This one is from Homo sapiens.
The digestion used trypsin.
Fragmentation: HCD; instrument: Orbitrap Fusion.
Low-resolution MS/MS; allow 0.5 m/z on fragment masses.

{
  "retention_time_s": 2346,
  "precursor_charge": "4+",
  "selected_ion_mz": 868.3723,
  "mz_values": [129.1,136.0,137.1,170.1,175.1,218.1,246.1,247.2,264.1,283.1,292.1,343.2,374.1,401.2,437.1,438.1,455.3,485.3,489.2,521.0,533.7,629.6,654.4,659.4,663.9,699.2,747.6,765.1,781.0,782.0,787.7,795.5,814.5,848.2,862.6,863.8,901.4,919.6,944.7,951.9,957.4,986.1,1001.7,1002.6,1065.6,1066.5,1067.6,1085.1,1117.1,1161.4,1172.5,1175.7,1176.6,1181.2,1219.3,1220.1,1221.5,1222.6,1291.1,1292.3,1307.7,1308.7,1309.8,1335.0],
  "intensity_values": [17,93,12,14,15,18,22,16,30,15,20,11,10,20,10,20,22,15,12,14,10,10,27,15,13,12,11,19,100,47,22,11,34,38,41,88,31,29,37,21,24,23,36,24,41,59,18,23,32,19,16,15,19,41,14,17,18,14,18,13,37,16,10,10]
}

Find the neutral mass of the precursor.
A neutral mass of 3469.460 Da follows from (m/z − 1.00728) × 4.

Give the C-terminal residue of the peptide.
Arginine, i.e. R.

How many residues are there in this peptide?
Number of residues: 29.

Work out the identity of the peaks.
imm. Y (136.0) | y1 (175.1) | a2 (264.1) | b2 (292.1) | y3 (343.2) | b3-H2O (437.1) | b3-NH3 (438.1) | b3 or y4-NH3 (455.3) | y11²⁺ (663.9) | y18³⁺ (765.1) | y13²⁺ (781.0) | y14²⁺ (862.6) | prec-H2O⁴⁺ (863.8) | y7 (901.4) | y25³⁺ or b24³⁺ (957.4) | y16²⁺ (1001.7) | y17²⁺ (1065.6) | b11-NH3 (1161.4) | y19²⁺ (1175.7) | y20²⁺ or b21-H2O²⁺ (1219.3) | y22²⁺ (1291.1) | y23²⁺ (1335.0)

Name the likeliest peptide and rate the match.
#1 QYYFNSSGSSGYQDYYPHGRPDHYEEAPR (prob. 0.99)

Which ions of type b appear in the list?
b2.

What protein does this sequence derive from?
Rhomboid-related protein 4 (RHBDD1, Q8TEB9), residues 231 to 259.